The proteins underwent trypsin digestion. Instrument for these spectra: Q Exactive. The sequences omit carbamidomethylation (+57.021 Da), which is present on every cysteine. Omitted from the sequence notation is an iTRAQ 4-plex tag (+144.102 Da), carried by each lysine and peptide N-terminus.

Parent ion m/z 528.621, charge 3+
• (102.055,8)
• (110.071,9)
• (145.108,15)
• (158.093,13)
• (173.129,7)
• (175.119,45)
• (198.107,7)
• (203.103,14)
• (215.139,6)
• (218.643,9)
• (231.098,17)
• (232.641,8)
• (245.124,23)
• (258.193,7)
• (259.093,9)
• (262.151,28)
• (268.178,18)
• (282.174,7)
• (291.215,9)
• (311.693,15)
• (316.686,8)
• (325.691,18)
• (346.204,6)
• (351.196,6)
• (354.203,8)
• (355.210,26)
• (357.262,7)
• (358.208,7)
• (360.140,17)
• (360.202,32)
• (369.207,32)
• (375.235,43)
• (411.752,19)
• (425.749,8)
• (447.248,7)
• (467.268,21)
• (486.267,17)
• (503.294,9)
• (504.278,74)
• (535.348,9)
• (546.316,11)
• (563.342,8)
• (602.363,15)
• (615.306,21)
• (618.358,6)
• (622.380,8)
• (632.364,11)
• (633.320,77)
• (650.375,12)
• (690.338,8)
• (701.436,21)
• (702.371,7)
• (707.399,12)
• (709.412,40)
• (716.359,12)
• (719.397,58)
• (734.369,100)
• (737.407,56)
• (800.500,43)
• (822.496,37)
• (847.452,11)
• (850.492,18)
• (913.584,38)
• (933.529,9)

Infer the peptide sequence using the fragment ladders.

Precursor m/z = 528.621, charge = 3+, neutral mass = 1582.841 Da.

y series, C-terminal end first, starting from the mass of water plus a proton (19.018):
y1 175.119: +156.101 = R
y2 262.151: +87.032 = S
y3 375.235: +113.084 = L/I
y4 504.278: +129.043 = E
y5 633.320: +129.042 = E
y6 734.369: +101.049 = T
y7 847.452: +113.083 = L/I
Interval from the last y ion to the full peptide (MH+): 736.40 = residues not identified by this step

From a start of one proton (1.007), the b ions read from the N-terminal end:
b(n) 563.342: +562.335 = residues not identified by this step
b(n) 650.375: +87.033 = S
b(n) 737.407: +87.032 = S
b(n) 850.492: +113.085 = L/I

Sequence with mass gaps: (562.335 Da)SSLTEELSR. I and L are not distinguished.

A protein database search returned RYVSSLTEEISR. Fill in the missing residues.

562.335 Da is (itraq4)-RYV, whose residues add up to 562.335.
Whole peptide: calculated 1582.844 Da, measured 1582.841.

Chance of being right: 0.99
Annotation: 175.119 y1; 262.151 y2; 375.235 y3; 504.278 y4; 633.320 y5; 734.369 y6; 847.452 y7; 232.641 b2(2+); 563.342 b3; 282.174 b3(2+); 650.375 b4; 325.691 b4(2+); 737.407 b5; 369.207 b5(2+); 850.492 b6; 425.749 b6(2+); 158.093 y1-17; 245.124 y2-17; 358.208 y3-17; 486.267 y4-18; 615.306 y5-18; 716.359 y6-18; 447.248 b2-17; 546.316 b3-17; 632.364 b4-18; 316.686 b4-18(2+); 719.397 b5-18; 360.202 b5-18(2+); 933.529 b7-18; 467.268 b7-18(2+); 535.348 a3; 622.380 a4; 709.412 a5; 822.496 a6; 203.103 internal TE-28; 215.139 internal LT; 231.098 internal TE; 259.093 internal EE; 360.140 internal TEE; 102.055 imm. E; 145.108 whole tag